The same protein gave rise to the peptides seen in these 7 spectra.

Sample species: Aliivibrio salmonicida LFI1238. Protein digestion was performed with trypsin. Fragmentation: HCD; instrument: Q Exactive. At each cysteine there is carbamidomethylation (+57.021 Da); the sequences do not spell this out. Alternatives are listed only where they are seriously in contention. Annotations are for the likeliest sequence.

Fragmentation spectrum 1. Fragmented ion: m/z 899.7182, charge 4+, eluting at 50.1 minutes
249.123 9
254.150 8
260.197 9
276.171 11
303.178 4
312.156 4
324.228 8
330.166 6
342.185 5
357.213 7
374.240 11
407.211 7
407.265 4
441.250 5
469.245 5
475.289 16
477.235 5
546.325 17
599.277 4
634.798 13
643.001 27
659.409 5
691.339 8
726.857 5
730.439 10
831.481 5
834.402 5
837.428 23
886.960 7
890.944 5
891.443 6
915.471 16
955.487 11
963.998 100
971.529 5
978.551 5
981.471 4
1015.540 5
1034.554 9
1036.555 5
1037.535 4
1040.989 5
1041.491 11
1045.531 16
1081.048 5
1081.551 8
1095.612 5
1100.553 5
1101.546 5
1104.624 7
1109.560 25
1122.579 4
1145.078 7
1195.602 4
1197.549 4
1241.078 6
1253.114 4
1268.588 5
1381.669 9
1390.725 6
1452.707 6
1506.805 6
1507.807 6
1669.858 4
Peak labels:
249.123 → TF internal
254.150 → PGV internal
260.197 → y2+
276.171 → b2+
312.156 → IDT-H2O internal
324.228 → PII internal
330.166 → IDT internal
342.185 → MPI internal
357.213 → y3-NH3+
374.240 → y3+
407.211 → b3+
475.289 → y4+
477.235 → TFID internal
546.325 → y5+
643.001 → y19+++
659.409 → y6+
730.439 → b6+
831.481 → b7+
837.428 → y16++
886.960 → y17++
915.471 → y18++
955.487 → y19-NH3++
963.998 → y19++
978.551 → b8+
1045.531 → y20++
1081.048 → y21++
1081.551 → b21-H2O++
1100.553 → y22-H2O++
1109.560 → y22++
1145.078 → y23++
1195.602 → y24++
1253.114 → y25++
1506.805 → b14+
1507.807 → b14+ iso1
1669.858 → b15+
ID: FKMPIITFIDTAGAYPGVGAEERGQSEAIATNLK (99%)

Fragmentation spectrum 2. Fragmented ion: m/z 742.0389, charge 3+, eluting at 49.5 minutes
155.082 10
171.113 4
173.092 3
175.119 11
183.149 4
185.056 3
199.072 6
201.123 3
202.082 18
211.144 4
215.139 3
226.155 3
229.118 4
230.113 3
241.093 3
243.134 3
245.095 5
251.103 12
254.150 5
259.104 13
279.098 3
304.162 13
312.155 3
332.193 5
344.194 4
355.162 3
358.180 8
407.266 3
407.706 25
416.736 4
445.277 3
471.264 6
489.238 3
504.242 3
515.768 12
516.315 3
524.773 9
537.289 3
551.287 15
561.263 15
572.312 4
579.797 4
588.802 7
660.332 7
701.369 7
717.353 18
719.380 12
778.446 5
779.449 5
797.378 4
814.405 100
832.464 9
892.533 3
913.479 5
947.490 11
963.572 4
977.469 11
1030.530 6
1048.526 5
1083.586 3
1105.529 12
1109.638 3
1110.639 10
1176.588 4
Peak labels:
155.082 → PG internal
173.092 → TA internal
175.119 → y1+
183.149 → PI-CO internal
201.123 → ID-CO internal
211.144 → PI internal
215.139 → IT internal
229.118 → ID internal
230.113 → TAG internal
245.095 → b2+
254.150 → PGV internal
304.162 → y2+
358.180 → b3+
407.266 → b4-CH4SO+
407.706 → y8++
471.264 → b4+
489.238 → y9++
504.242 → y4+
561.263 → y5+
572.312 → b5+
660.332 → y6+
701.369 → b6-H2O+
717.353 → y7+
719.380 → b6+
797.378 → y8-NH3+
814.405 → y8+
832.464 → b7+
947.490 → b8+
977.469 → y9+
1030.530 → b9-H2O+
1105.529 → y11+
1176.588 → b11+
ID: M[+15.9949]PIITFIDTAGAYPGVGAEER (99%)
Likely interfering peptide: NSGIFAIYVAIGQK, 2+, precursor 740.91. Ions: b2+ 202.082, b3+ 259.104, y3+ 332.193, y4+ 445.277, y5+ 516.315, y7+ 778.446, y10+ 1109.638

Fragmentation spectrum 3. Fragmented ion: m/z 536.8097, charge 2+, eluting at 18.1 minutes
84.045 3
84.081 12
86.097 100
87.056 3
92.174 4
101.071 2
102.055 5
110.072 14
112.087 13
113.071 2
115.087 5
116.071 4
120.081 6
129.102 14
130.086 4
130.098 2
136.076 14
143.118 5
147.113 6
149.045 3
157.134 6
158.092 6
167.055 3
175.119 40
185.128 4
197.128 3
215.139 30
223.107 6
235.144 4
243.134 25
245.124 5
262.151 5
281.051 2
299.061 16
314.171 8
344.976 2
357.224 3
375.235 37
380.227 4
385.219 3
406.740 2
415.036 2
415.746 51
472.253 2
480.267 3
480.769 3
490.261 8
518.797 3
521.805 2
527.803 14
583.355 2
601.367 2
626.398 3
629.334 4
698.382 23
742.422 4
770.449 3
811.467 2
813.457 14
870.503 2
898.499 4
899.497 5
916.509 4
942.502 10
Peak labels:
84.045 → imm E-H2O
86.097 → imm L/I
102.055 → imm E
112.087 → imm R-NH3
157.134 → AL-CO internal
158.092 → y1-NH3+
175.119 → y1+
185.128 → AL internal
215.139 → a2+
243.134 → b2+
245.124 → y2-NH3+
262.151 → y2+
314.171 → b3+
357.224 → y3-H2O+
375.235 → y3+
380.227 → y6++
385.219 → LRD internal
406.740 → y7-H2O++
415.746 → y7++
472.253 → y4-H2O+
480.267 → y8++
480.769 → y8++ iso1
490.261 → y4+
527.803 → precursor-H2O++
583.355 → b5+
629.334 → y5-NH3+
698.382 → b6+
742.422 → y6-NH3+
811.467 → b7+
813.457 → y7-NH3+
870.503 → a8+
898.499 → b8+
899.497 → b8+ iso1
942.502 → y8-NH3+
ID: IEALRDISR (99%)

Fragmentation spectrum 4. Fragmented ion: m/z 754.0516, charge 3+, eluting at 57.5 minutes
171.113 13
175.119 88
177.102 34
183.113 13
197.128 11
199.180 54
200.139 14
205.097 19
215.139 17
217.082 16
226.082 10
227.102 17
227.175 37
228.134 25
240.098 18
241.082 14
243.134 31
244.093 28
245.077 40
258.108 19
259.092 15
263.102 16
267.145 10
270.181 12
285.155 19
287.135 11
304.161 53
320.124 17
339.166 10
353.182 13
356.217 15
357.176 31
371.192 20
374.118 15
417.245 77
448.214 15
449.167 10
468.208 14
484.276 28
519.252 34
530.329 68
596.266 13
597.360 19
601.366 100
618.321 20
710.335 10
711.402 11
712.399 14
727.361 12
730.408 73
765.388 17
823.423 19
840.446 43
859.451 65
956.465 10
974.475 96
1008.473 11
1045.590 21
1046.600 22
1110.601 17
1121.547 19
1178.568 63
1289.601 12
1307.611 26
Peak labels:
175.119 → y1+
177.102 → GF-CO internal
199.180 → a2+
200.139 → LN-CO internal
205.097 → GF internal
215.139 → IE-CO internal
217.082 → DE-CO internal
226.082 → NE-H2O internal
227.175 → b2+
228.134 → LN internal
240.098 → EQ-H2O internal
241.082 → EE-H2O internal
243.134 → IE internal
244.093 → NE internal
245.077 → DE internal
258.108 → EQ internal
259.092 → EE internal
263.102 → FD internal
287.135 → y2-NH3+
304.161 → y2+
320.124 → GFD internal
339.166 → LNE-H2O internal
353.182 → IEQ-H2O internal
356.217 → b3+
357.176 → LNE internal
371.192 → IEQ internal
374.118 → DEE internal
417.245 → y3+
449.167 → EGFD internal
484.276 → b4+
530.329 → y4+
597.360 → b5+
601.366 → y5+
711.402 → b6+
712.399 → y6-H2O+
730.408 → y6+
823.423 → b7-NH3+
840.446 → b7+
859.451 → y7+
956.465 → y8-H2O+
974.475 → y8+
1008.473 → y17-H2O++
1121.547 → y9+
1178.568 → y10+
1289.601 → y11-H2O+
1307.611 → y11+
ID: LIEQLNELEGFDEEALLER (99%)
Likely interfering peptide: LSDNFVAPELYNEFVAASDR, 3+, precursor 753.03. Ions: y4+ 448.214, y5+ 519.252, y6+ 618.321, y7+ 765.388

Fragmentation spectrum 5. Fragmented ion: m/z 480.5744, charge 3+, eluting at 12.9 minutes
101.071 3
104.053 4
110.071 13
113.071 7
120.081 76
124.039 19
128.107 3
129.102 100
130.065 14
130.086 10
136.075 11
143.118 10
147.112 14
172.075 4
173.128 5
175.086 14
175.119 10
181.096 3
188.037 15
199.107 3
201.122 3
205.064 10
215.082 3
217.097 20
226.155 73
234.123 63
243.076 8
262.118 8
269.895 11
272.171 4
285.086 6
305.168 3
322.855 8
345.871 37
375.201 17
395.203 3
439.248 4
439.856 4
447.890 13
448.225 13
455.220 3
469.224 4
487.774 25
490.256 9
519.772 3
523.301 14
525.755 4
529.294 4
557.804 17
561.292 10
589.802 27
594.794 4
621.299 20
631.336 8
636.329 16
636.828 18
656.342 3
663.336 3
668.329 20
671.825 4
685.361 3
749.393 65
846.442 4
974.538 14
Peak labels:
104.053 → imm M
120.081 → imm F
129.102 → y1-H2O+
130.086 → y1-NH3+
136.075 → imm Y
147.112 → y1+
234.123 → a2+
262.118 → b2+
375.201 → y6++
439.248 → y7++
487.774 → y8++
523.301 → y4+
529.294 → y9-CH4SO++
557.804 → y10-CH4SO++
561.292 → y9++
589.802 → y10++
631.336 → y11-CH4SO++
663.336 → y11++
749.393 → y6+
974.538 → y8+
ID: NFGM[+15.9949]PKPEGYRK (99%)

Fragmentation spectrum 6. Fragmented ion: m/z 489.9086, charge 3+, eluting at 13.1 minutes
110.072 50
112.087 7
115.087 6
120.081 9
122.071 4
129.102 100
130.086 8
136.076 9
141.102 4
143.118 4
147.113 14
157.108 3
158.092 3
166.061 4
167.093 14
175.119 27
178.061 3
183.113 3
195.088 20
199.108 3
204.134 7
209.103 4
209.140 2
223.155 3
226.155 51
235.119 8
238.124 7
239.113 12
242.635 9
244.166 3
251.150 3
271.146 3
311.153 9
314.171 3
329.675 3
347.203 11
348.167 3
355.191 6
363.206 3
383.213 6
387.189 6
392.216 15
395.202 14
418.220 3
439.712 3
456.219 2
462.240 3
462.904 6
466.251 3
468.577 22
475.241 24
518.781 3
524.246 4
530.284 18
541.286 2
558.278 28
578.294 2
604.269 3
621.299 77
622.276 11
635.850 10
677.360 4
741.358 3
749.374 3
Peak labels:
112.087 → imm R-NH3
120.081 → imm F
136.076 → imm Y
157.108 → y1-H2O+
158.092 → y1-NH3+
175.119 → y1+
238.124 → b4++
311.153 → y5++
395.202 → y3+
418.220 → b3+
468.577 → precursor-CH4SO+++
475.241 → b4+
524.246 → y4+
558.278 → b5-CH4SO+
604.269 → b5-H2O+
621.299 → y5+
622.276 → b5+
ID: RNFGM[+15.9949]PKPEGYR (99%)

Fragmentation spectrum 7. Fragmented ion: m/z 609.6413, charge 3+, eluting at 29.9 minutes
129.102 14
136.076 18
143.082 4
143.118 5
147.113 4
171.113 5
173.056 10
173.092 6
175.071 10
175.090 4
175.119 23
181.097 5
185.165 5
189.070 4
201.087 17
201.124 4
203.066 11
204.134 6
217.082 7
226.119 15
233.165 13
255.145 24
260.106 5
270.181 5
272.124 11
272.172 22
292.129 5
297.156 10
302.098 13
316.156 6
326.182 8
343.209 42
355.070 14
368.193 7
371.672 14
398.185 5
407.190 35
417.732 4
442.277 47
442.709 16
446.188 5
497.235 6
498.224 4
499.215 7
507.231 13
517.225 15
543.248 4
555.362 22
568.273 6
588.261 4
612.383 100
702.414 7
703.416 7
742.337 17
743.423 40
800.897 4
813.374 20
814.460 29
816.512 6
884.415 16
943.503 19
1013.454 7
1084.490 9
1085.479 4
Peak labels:
143.082 → AA internal
143.118 → GL-CO internal
171.113 → GL internal
173.092 → AE-CO internal
175.071 → a2+
175.119 → y1+
189.070 → MG internal
201.087 → AE internal
203.066 → b2+
226.119 → PQ internal
255.145 → y2-NH3+
260.106 → AMG internal
270.181 → GLV internal
272.124 → AAE internal
272.172 → y2+
297.156 → APQ internal
326.182 → y3-NH3+
343.209 → y3+
368.193 → APQA internal
371.672 → b7++
398.185 → b8-H2O++
407.190 → b8++
442.277 → y4+
442.709 → b9++
446.188 → b4+
497.235 → PQAAE internal
498.224 → b10-H2O++
499.215 → b5-H2O+
507.231 → b10++
517.225 → b5+
555.362 → y5+
568.273 → PQAAEA internal
612.383 → y6+
742.337 → b7+
743.423 → y7+
813.374 → b8+
814.460 → y8+
884.415 → b9+
943.503 → y9+
1013.454 → b10+
1084.490 → b11+
ID: DSDKAPQAAEAMGLVAPR (99%)

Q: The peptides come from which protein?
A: Acetyl-coenzyme A carboxylase carboxyl transferase subunit alpha (accA, B6EJW4).

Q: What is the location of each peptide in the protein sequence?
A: IEALRDISR (19-27), RNFGMPKPEGYR (130-141), NFGMPKPEGYRK (131-142), FKMPIITFIDTAGAYPGVGAEERGQSEAIATNLK (153-186), MPIITFIDTAGAYPGVGAEER (155-175), DSDKAPQAAEAMGLVAPR (240-257), LIEQLNELEGFDEEALLER (290-308).

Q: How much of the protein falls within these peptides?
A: The coverage comes to 93 of 319 residues, or 29%.